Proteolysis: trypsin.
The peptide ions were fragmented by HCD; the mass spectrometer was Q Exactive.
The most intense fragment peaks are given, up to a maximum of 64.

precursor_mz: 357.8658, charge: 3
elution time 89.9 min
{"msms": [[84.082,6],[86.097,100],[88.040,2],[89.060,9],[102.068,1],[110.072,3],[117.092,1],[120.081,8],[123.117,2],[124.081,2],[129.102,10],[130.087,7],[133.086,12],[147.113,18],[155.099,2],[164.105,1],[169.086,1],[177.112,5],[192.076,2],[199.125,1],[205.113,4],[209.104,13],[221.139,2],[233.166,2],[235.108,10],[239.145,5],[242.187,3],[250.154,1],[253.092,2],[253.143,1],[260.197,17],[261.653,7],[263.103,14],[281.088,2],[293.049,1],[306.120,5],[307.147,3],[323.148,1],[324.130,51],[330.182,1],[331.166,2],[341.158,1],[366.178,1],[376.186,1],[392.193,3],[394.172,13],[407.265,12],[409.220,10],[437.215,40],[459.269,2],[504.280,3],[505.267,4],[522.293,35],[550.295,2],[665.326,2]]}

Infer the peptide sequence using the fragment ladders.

The precursor at m/z 357.8658, charge 3+, has a neutral mass of 1070.576 Da.

y series (read from the C-terminus; start 19.018, water plus a proton):
y1 147.113: +128.095 = K
y2 260.197: +113.084 = L/I
y3 407.265: +147.068 = F
y4 522.293: +115.028 = maybe D
From the end of the y ladder to the whole peptide (MH+): 549.29 = a gap of unknown composition

b ions: N-terminus first, starting mass one proton (1.007):
b2 209.104: +208.097 = a gap, perhaps A + H
b3 324.130: +115.026 = D
b4 437.215: +113.085 = L/I
b5 550.295: +113.080 = L/I
b6 665.326: +115.031 = maybe D
From the last b ion to the whole peptide (MH+ - H2O): 388.25 = a gap of unknown composition

The steps fix {208.097}DLL{115.031}FLK, where a mass stands for residues that they leave open. Each L may be isoleucine.

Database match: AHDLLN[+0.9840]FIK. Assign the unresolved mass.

208.097 = AH (calculated 208.096)
115.031 = N[+0.9840] (calculated 115.027)
Calculated mass 1070.576 Da; observed 1070.576 Da.

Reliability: 99%
Fragment ions: 84.082 = K-NH3 immonium; 86.097 = L/I immonium; 88.040 = D immonium; 110.072 = H immonium; 120.081 = F immonium; 129.102 = y1-H2O+; 130.087 = y1-NH3+; 147.113 = y1+; 209.104 = b2+; 235.108 = internal-N[+0.9840]F-CO; 242.187 = y2-H2O+; 253.092 = internal-HD; 260.197 = y2+; 261.653 = y4++; 263.103 = internal-N[+0.9840]F; 306.120 = b3-H2O+; 324.130 = b3+; 366.178 = internal-HDL; 376.186 = internal-LN[+0.9840]F; 407.265 = y3+; 409.220 = a4+; 437.215 = b4+; 504.280 = y4-H2O+; 505.267 = y4-NH3+; 522.293 = y4+; 550.295 = b5+; 665.326 = b6+